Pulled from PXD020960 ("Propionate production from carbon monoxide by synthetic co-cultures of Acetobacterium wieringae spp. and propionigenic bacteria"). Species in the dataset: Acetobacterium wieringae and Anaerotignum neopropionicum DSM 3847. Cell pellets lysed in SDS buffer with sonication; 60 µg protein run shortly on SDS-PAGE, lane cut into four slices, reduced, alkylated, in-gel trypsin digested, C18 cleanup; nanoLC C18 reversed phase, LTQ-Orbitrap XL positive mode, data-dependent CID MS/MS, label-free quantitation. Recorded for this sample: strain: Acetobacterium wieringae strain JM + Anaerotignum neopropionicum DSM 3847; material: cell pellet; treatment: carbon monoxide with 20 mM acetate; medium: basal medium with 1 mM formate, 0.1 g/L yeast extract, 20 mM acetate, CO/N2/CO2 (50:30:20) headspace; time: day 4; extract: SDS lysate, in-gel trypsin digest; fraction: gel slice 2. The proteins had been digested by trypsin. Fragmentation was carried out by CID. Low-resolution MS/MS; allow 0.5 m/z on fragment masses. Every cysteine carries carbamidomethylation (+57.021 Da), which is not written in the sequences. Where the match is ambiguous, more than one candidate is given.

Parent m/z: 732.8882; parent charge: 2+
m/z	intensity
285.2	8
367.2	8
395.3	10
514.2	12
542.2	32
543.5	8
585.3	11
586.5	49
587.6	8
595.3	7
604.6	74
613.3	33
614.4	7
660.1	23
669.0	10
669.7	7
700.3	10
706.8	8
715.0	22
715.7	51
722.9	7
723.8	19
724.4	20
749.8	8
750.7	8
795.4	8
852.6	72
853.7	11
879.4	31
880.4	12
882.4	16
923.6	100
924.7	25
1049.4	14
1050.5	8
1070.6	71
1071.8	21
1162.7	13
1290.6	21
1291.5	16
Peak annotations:
mz,ion
586.5,y5
715.7,y6
852.6,y7
923.6,y8
1070.6,y9
604.6,y10^2
669.0,y11^2
395.3,b4
542.2,b5
613.3,b6
879.4,b8
1049.4,b10
1162.7,b11
1290.6,b12
285.2,y2-H2O
660.1,y11-H2O^2
595.3,b6-H2O
367.2,a4
514.2,a5
585.3,a6
723.8,precursor-H2O^2
587.6,y5+i
614.4,b6+i
853.7,y7+i
880.4,b8+i
924.7,y8+i
1050.5,b10+i
1291.5,b12+i
Shortlist:
  GAEHFAHEGLLKR, 99%
Mods: none | Calculated mass: 1463.7633 Da | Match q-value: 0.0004 | Residues whose order the peaks leave open: G1-A2, G9-L10